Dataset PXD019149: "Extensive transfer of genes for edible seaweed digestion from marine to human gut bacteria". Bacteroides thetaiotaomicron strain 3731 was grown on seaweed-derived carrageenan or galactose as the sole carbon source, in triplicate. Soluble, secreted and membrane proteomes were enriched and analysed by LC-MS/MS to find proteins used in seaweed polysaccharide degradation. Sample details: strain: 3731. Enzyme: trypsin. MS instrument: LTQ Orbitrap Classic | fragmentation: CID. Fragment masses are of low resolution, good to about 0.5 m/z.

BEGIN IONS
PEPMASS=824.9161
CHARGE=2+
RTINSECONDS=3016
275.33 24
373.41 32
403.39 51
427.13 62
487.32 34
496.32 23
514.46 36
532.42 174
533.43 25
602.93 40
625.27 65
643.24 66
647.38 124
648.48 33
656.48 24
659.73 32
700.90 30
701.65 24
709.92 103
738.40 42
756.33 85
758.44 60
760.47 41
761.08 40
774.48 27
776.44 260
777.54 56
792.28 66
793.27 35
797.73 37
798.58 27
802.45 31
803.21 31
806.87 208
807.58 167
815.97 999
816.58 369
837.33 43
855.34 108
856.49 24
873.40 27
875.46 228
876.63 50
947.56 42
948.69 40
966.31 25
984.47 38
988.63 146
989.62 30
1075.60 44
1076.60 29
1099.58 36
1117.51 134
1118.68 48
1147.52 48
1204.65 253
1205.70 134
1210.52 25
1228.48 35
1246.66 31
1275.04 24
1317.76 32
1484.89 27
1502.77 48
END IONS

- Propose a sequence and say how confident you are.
  ETTISELVEDEKQK
Assignment confidence: 99%
Not ruled out: none found

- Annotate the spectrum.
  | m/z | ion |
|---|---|
| 275.33 | y2 |
| 403.39 | y3 |
| 427.13 | b4-H2O |
| 532.42 | y4 or b5 |
| 602.93 | y10++ |
| 643.24 | b6-H2O |
| 647.38 | y5 |
| 648.48 | y5 M+1 |
| 709.92 | y12++ |
| 756.33 | b7-H2O |
| 758.44 | y6-H2O |
| 760.47 | y13++ |
| 774.48 | b7 |
| 776.44 | y6 |
| 777.54 | y6 M+1 |
| 815.97 | parent-H2O++ |
| 855.34 | b8-H2O |
| 856.49 | b8-H2O M+1 |
| 873.40 | b8 |
| 875.46 | y7 |
| 876.63 | y7 M+1 |
| 984.47 | b9-H2O |
| 988.63 | y8 |
| 989.62 | y8 M+1 |
| 1117.51 | b10 or y9 |
| 1204.65 | y10 |
| 1205.70 | y10 M+1 |
| 1228.48 | b11-H2O |
| 1246.66 | b11 |
| 1317.76 | y11 |
| 1484.89 | b13-H2O |